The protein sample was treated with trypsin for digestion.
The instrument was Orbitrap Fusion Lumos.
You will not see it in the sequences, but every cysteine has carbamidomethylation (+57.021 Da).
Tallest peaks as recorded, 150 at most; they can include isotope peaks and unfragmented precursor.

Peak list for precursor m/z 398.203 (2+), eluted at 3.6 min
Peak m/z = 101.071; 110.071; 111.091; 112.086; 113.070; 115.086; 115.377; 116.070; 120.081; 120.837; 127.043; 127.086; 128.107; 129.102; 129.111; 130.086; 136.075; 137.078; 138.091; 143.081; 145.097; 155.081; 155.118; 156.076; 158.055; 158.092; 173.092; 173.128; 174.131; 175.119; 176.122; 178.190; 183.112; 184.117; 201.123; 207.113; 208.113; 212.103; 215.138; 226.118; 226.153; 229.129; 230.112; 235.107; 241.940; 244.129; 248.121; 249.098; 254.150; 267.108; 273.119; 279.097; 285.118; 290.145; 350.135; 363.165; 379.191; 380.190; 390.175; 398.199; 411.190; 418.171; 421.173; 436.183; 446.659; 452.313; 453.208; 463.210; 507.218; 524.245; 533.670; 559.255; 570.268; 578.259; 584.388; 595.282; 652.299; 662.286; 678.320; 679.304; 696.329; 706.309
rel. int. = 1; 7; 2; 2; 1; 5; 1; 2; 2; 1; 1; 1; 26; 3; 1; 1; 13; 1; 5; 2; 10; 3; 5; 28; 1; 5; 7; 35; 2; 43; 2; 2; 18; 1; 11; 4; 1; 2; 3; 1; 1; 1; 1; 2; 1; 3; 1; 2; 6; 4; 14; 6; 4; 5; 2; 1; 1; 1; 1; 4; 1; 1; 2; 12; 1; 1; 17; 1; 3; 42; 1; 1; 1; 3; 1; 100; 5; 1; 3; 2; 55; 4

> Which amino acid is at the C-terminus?
Arginine (R)

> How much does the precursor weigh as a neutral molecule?
Evaluating 2 × (m/z − 1.00728) gives 794.391 Da.

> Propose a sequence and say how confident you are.
VTAAYDR
Probability: 0.99
Competing matches: none

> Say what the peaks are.
- 112.086: imm(R-17)
- 115.086: int(AA-28)
- 136.075: imm(Y)
- 137.078: imm(Y) isotope
- 143.081: int(AA)
- 145.097: int(TA-28)
- 155.081: int(TA-18)
- 158.092: y1-17
- 173.092: int(TA)
- 173.128: a2
- 174.131: a2 isotope
- 175.119: y1
- 176.122: y1 isotope
- 183.112: b2-18
- 184.117: b2-18 isotope
- 201.123: b2
- 207.113: int(AY-28)
- 226.118: int(TAA-18)
- 235.107: int(AY)
- 244.129: int(TAA)
- 254.150: b3-18
- 273.119: y2-17
- 279.097: int(YD)
- 290.145: y2
- 350.135: int(AYD)
- 421.173: int(AAYD)
- 436.183: y3-17
- 453.208: y3
- 507.218: y4-17
- 524.245: y4
- 578.259: y5-17
- 595.282: y5
- 678.320: y6-18
- 679.304: y6-17
- 696.329: y6

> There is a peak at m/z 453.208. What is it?
m/z 453.208 is due to y3, that is, the last 3 residues (YDR), charge 1+.

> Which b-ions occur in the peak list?
b2.

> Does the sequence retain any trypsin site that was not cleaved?
None present.

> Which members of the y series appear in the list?
y1, y2, y3, y4, y5 and y6.